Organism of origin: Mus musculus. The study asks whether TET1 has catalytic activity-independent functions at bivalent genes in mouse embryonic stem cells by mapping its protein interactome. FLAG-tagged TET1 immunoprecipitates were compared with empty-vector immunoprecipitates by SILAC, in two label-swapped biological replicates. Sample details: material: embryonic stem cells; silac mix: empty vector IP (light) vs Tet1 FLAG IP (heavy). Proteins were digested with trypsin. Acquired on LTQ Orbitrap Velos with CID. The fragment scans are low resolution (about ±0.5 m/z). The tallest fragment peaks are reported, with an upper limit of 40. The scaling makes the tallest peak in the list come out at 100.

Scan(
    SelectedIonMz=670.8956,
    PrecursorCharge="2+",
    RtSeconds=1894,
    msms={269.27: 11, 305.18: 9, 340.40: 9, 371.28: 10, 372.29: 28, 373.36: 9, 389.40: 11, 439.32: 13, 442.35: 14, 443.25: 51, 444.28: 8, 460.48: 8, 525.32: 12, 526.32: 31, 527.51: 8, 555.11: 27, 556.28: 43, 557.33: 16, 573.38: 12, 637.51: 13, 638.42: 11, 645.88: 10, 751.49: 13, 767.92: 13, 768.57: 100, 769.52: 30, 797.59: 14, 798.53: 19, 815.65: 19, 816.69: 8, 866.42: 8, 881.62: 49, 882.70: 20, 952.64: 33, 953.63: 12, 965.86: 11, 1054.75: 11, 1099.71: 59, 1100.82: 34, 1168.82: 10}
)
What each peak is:
  269.27 y2
  340.40 y3
  439.32 y4
  526.32 y5
  768.57 y7
  881.62 y8
  952.64 y9
  1099.71 y10
  389.40 b3
  573.38 b5
  815.65 b7
  637.51 y6-H2O
  751.49 y7-NH3
  371.28 b3-H2O
  372.29 b3-NH3
  442.35 b4-H2O
  443.25 b4-NH3
  797.59 b7-H2O
  798.53 b7-NH3
  1054.75 b10-H2O
  373.36 b3-NH3+i
  444.28 b4-NH3+i
  527.51 y5+i
  769.52 y7+i
  816.69 b7+i
  882.70 y8+i
  953.63 y9+i
  1100.82 y10+i
Interpretation: QLFALLESVANK[Label:13C(6)15N(2)] (very strong, 99%)
Mods: a heavy SILAC label on K12 | Monoisotopic mass: 1339.7591 Da | Share of listed intensity explained: 78% | Bond coverage: 8 of 11 | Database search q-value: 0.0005 | Protein match: Midasin (Mdn1, A2ANY6) | Location: 2617-2628 | Taxon: Mus musculus | Order not fixed by the main ion series: Q1-L2, L6-E7, N11-K12